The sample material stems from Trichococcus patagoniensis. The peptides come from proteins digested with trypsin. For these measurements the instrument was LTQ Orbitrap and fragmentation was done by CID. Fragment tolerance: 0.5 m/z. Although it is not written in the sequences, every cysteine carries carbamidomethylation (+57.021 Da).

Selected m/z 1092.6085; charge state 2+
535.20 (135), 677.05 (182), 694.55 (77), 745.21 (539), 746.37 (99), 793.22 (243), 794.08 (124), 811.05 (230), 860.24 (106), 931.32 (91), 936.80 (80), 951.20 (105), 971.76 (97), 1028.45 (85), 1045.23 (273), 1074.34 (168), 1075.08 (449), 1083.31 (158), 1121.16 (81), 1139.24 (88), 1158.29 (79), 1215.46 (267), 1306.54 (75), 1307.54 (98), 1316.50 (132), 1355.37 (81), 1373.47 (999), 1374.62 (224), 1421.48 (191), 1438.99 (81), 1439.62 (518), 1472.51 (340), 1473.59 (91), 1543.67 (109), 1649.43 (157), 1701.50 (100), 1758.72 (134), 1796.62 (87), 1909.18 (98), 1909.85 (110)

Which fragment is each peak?
535.20 is y4; 745.21 is y6 +PI; 860.24 is y7 +D; 931.32 is y8 +A; 1045.23 is y9 +N; 1158.29 is y10 +L; 1215.46 is y11 +G; 1316.50 is y12 +T; 1373.47 is y13 +G; 1472.51 is y14 +V; 1543.67 is y15 +A; 1758.72 is y18 +GGT; 936.80 is y19++ +L; 971.76 is y20++ +A; 1028.45 is y21++ +I; 1439.62 is b16; 1796.62 is b19 +PIF; 1909.85 is b20 +I; 793.22 is b9-H2O; 951.20 is b11-H2O; 1306.54 is b15-H2O; 1307.54 is b15-NH3; 1421.48 is b16-H2O; 1083.31 is p-H2O++; 746.37 is y6 13C; 794.08 is b9-H2O 13C; 1374.62 is y13 13C; 1473.59 is y14 13C

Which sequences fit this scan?
  QIALGGTAVGTGLNADPIFIQK (0.99)

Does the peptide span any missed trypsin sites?
There are none.

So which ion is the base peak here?
m/z 1373.47 corresponds to y13, i.e. the last 13 residues (GTGLNADPIFIQK), charge 1+.